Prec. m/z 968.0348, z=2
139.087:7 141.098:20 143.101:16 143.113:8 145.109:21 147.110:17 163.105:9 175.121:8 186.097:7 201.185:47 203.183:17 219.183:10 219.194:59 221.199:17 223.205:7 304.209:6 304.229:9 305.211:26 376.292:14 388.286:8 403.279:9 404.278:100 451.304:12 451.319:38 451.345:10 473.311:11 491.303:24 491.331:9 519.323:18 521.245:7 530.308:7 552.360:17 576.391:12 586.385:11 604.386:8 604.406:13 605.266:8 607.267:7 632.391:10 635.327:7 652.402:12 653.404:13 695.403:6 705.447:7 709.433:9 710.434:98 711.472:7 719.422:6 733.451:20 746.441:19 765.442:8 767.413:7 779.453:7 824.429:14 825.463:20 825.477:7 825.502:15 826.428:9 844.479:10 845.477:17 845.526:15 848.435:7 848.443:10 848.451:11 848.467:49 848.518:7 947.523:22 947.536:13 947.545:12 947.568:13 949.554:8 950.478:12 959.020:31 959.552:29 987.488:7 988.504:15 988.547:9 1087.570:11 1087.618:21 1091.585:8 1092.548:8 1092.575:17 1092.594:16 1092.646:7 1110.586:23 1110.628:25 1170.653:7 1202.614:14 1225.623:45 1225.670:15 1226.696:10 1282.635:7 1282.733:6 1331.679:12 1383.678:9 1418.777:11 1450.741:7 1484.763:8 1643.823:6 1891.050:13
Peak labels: b1 = 404.278; y4 = 710.434; b5 = 848.467; b8 = 1225.623; y1 = 451.319; prec-H2O 2+ = 959.020; tag ion = 305.211; b2 = 491.303; b7 = 1110.586; b4 = 733.451; y5 = 825.463; y2 = 552.360; b7-H2O = 1092.594; a1 = 376.292; y8 = 1202.614; b3 = 604.406; y3 = 653.404; b6 = 947.536; y9 = 1331.679; a3 = 576.391; b2-H2O = 473.311; b3-H2O = 586.385; b10 = 1383.678; b11 = 1484.763; a4 = 705.447; b9 = 1282.635
Best candidate: [iTRAQ8plex]-VSLEDVYN[Deamidated]GTTK[iTRAQ8plex], high
Mods: an iTRAQ 8-plex tag on the N-terminus, deamidation on N8 and an iTRAQ 8-plex tag on K12 | Mass error: +4.8 ppm | Bonds covered: 11 of 11 | Neutral mass: 1934.055 Da

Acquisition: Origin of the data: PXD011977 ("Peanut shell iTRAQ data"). The specimen is from Arachis hypogaea. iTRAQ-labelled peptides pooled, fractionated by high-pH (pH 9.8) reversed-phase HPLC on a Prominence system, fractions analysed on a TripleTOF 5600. Experimental condition: run type: fraction series; material: shell; extract: high-pH reversed-phase peptide fraction; itraq channels: mixed treatment conditions. The proteins underwent trypsin digestion. Recorded on TripleTOF 5600.